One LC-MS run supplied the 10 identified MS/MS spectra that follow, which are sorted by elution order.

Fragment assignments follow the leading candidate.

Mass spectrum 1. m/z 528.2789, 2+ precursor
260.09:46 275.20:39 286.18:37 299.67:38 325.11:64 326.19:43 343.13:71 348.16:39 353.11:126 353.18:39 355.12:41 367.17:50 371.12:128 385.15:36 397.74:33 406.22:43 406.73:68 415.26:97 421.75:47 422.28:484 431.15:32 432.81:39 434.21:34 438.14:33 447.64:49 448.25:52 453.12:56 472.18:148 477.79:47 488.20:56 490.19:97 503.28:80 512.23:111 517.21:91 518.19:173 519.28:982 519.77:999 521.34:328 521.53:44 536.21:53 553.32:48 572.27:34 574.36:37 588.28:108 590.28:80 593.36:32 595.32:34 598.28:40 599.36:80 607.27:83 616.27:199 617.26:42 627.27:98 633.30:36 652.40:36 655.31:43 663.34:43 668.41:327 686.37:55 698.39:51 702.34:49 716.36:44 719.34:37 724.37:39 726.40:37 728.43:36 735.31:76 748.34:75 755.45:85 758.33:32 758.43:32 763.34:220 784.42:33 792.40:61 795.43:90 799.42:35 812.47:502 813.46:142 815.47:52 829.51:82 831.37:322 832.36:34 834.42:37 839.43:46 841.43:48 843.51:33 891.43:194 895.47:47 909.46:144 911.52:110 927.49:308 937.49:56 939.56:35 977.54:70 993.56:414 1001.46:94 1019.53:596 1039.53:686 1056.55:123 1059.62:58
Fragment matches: 260.09 -> int DGS | 371.12 -> b_4-NH3 | 397.74 -> y_7-H2O++ | 406.73 -> y_7++ | 422.28 -> y_3 | 517.21 -> b_5-H2O | 518.19 -> b_5-NH3 | 519.28 -> precursor-H2O++ | 519.77 -> precursor-NH3++ | 521.34 -> y_4 | 616.27 -> b_6-H2O | 617.26 -> b_6-NH3 | 668.41 -> y_5 | 755.45 -> y_6 | 763.34 -> b_7-H2O | 795.43 -> y_7-NH3 | 812.47 -> y_7 | 891.43 -> b_8-H2O | 909.46 -> b_8 | 927.49 -> y_8
Assignment: QDGSFVFKK
Posterior probability: 99%
Lower-ranked matches: none
Modified residues: none
Molecular formula: C49H74N12O14
Protein match: Beta-ketoacyl-[acyl-carrier-protein] synthase III (fabH, A0A1M5MY96)

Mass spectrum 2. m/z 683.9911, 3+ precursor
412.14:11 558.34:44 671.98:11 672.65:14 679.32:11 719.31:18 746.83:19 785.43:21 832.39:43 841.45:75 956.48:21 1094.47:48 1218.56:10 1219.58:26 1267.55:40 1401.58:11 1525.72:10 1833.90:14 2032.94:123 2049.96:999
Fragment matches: 412.14 -> b_4 | 558.34 -> y_5 | 719.31 -> b_7 | 746.83 -> b_14++ | 832.39 -> b_8 | 841.45 -> y_8 | 956.48 -> y_9 | 1094.47 -> b_10 | 1218.56 -> y_11 | 1525.72 -> y_14 | 2049.96 -> precursor
Assignment: C[+57.0215]GGHLGHIFDDGPEPTGKR
Posterior probability: 90%
Lower-ranked matches: none
Modified residues: carbamidomethylation on C1
Molecular formula: C87H132N28O28S

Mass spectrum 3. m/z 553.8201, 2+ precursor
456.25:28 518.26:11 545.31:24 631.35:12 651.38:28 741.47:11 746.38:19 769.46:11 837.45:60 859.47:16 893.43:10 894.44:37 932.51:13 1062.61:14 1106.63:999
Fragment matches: 456.25 -> b_4 | 545.31 -> precursor-NH3++ | 651.38 -> y_5 | 769.46 -> b_7 | 837.45 -> y_7 | 932.51 -> b_8 | 1106.63 -> precursor
Assignment: LRADITVYR
Posterior probability: 90%
Lower-ranked matches: none
Modified residues: none
Molecular formula: C49H83N15O14
Protein match: TonB-linked outer membrane protein, SusC/RagA family (SAMN05444388_10231, A0A1M5IDF3)

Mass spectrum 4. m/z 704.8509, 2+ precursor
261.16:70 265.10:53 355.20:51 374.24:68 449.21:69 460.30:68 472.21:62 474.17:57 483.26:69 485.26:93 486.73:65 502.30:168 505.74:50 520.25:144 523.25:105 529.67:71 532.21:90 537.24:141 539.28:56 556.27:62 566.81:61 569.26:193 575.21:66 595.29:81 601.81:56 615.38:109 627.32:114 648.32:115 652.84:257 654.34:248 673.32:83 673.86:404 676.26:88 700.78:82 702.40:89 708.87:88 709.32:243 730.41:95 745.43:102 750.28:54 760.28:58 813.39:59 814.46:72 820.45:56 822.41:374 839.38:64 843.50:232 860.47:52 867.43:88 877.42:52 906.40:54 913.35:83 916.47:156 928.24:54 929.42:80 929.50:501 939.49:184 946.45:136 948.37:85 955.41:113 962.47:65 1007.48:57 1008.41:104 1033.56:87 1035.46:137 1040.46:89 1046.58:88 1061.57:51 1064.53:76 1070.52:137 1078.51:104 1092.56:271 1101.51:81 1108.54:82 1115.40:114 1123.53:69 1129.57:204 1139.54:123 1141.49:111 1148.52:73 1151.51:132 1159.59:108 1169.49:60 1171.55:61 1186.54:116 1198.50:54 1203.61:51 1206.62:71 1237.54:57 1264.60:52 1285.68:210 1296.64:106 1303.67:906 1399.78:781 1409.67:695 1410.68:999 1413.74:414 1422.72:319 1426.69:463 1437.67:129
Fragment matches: 261.16 -> y_2 | 374.24 -> y_3 | 485.26 -> y_4-NH3 | 502.30 -> y_4 | 537.24 -> b_5 | 595.29 -> y_10-NH3++ | 615.38 -> y_5 | 654.34 -> y_11++ | 929.50 -> y_8 | 1007.48 -> a_9 | 1035.46 -> b_9 | 1092.56 -> y_9 | 1206.62 -> y_10
Assignment: TTNYGQELQINK
Posterior probability: 90%
Lower-ranked matches: none
Modified residues: none
Molecular formula: C60H97N17O22
Protein match: DUF4153 domain-containing protein (SAMN05444388_101454, A0A1M5GKD6)

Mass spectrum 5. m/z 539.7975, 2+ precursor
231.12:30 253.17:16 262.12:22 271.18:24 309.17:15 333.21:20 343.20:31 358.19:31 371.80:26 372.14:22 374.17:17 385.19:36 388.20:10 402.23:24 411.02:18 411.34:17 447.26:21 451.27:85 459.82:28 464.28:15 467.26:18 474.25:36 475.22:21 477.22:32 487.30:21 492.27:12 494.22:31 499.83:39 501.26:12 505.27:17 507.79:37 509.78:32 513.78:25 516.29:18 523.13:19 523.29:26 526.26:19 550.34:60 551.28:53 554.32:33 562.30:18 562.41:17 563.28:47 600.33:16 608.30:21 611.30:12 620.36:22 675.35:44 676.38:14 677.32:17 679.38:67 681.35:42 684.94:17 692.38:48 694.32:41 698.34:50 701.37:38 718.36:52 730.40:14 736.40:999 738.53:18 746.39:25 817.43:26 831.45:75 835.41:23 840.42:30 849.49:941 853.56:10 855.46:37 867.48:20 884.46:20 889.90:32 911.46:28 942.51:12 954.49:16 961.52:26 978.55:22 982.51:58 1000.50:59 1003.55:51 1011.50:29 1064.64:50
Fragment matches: 271.18 -> y_2-NH3 | 343.20 -> b_3 | 451.27 -> y_3 | 505.27 -> int EVYI | 550.34 -> y_4 | 611.30 -> b_6-NH3 | 679.38 -> y_5 | 736.40 -> y_6 | 849.49 -> y_7
Assignment: TQIGEVYIR
Posterior probability: 99%
Lower-ranked matches: none
Modified residues: none
Molecular formula: C48H79N13O15
Protein match: Magnesium transporter MgtE (SAMN05444388_10835, A0A1M6PBQ9)

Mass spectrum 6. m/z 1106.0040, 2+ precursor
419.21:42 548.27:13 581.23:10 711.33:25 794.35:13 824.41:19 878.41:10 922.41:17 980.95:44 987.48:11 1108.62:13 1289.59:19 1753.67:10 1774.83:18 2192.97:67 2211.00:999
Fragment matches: 548.27 -> y_5 | 581.23 -> b_5 | 711.33 -> y_6 | 794.35 -> b_7 | 824.41 -> y_7 | 922.41 -> b_8 | 980.95 -> y_17++ | 987.48 -> y_8 | 1289.59 -> y_11 | 1774.83 -> y_16 | 2211.00 -> precursor
Assignment: YSWGSNVQTNSYLYEGTNK
Posterior probability: 90%
Lower-ranked matches: none
Modified residues: none
Molecular formula: C98H139N25O34
Protein match: TonB-linked outer membrane protein, SusC/RagA family (SAMN05444388_1266, A0A1M5W982)

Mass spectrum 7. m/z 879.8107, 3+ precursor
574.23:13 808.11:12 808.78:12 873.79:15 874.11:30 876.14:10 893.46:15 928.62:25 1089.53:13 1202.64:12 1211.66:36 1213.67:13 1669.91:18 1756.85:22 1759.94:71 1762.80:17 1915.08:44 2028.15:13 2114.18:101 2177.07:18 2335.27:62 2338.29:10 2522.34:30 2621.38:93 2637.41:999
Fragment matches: 808.11 -> y_22+++ | 873.79 -> precursor-H2O+++ | 928.62 -> y_8 | 1089.53 -> b_20++ | 1202.64 -> y_22-H2O++ | 1211.66 -> y_22++ | 1915.08 -> y_17 | 2028.15 -> y_18 | 2335.27 -> y_21 | 2637.41 -> precursor
Assignment: NTSGYSIGVEKVEETDKNIIITVK
Posterior probability: 90%
Lower-ranked matches: none
Modified residues: none
Molecular formula: C115H193N29O41
Protein match: PrcB C-terminal (SAMN05444388_10249, A0A1M6XRW0)

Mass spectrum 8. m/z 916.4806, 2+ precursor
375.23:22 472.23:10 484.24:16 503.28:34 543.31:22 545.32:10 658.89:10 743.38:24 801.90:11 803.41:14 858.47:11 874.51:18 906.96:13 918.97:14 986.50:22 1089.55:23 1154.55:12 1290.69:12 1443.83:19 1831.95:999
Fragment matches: 375.23 -> y_3 | 503.28 -> y_4 | 543.31 -> b_5 | 801.90 -> y_14++ | 986.50 -> b_9 | 1089.55 -> y_9 | 1831.95 -> precursor
Assignment: TKLEAEANEMLVQLDK
Posterior probability: 90%
Lower-ranked matches: none
Modified residues: none
Molecular formula: C78H134N20O28S

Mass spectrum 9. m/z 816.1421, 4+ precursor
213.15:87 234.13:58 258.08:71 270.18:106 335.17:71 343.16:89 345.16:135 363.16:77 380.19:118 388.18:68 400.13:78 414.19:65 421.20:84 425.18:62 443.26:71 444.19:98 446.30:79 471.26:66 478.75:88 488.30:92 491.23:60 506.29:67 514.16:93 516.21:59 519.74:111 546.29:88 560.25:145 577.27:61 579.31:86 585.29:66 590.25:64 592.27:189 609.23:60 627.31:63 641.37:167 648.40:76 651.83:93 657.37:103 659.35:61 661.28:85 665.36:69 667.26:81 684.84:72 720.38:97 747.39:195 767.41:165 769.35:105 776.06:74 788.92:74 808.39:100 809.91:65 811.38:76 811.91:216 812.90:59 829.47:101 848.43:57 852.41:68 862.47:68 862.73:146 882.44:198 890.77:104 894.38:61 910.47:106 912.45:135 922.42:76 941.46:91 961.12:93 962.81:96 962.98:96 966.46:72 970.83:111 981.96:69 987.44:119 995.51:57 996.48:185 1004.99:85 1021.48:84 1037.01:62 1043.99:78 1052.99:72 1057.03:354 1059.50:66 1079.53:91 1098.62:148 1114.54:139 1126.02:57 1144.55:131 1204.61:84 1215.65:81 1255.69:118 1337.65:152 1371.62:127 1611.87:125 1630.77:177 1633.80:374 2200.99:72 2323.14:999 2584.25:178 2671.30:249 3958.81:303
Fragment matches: 335.17 -> a_3 | 345.16 -> b_3-H2O | 363.16 -> b_3 | 388.18 -> int AQTS | 491.23 -> b_4 | 592.27 -> b_5 | 651.83 -> y_11++ | 882.44 -> y_7 | 890.77 -> y_24+++ | 922.42 -> b_17-NH3++ | 962.98 -> y_17++ | 995.51 -> y_8 | 1043.99 -> b_20-NH3++ | 1371.62 -> b_25-NH3++ | 2323.14 -> y_21
Assignment: YQAQTSPYPLGMEVSHAVGSYIYDTNNKK
Posterior probability: 90%
Lower-ranked matches: none
Modified residues: none
Molecular formula: C145H217N37O47S
Protein match: Acetylornithine/succinyldiaminopimelate/putrescine aminotransferase (SAMN05444388_105339, A0A1M5PEA2)

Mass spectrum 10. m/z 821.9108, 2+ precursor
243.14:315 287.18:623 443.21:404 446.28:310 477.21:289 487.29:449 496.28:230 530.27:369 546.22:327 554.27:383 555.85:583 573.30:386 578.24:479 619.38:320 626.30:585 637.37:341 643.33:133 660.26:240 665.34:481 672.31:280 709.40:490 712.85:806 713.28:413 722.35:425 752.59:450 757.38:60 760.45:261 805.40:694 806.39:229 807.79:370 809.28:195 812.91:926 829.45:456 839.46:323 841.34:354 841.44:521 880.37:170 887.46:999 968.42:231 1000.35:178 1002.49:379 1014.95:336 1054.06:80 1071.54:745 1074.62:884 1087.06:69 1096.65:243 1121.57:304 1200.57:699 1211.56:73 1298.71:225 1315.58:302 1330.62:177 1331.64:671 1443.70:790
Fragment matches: 637.37 -> y_5 | 643.33 -> b_6 | 712.85 -> y_12-H2O++ | 806.39 -> b_7 | 812.91 -> precursor-H2O++ | 1071.54 -> y_9 | 1200.57 -> y_10
Assignment: TVLEEAYEAFTEIK
Posterior probability: 90%
Lower-ranked matches: none
Modified residues: none
Molecular formula: C75H115N15O26

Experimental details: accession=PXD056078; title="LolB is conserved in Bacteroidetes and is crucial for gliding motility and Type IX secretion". The sample is from Flavobacterium johnsoniae. Digested with trypsin. Spectra were acquired on timsTOF Pro.